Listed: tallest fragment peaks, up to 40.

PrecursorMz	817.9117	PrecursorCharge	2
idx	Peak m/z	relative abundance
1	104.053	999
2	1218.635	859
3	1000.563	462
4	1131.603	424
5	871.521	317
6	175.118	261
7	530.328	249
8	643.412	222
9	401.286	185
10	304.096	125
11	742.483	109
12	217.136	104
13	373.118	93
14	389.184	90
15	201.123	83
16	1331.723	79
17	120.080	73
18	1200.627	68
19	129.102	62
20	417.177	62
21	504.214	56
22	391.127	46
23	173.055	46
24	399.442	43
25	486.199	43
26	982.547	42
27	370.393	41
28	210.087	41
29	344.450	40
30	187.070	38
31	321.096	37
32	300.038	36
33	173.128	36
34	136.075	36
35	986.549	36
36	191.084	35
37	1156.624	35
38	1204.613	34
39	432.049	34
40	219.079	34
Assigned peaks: no ion series assigned
Proposed sequence: not identified

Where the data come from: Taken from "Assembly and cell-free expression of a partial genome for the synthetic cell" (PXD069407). Sample conditions: material: cell-free expression reaction (PURE system); time: 16 h at 37 °C; extract: tryptic digest. Cleavage enzyme: trypsin. Source instrument: Q Exactive.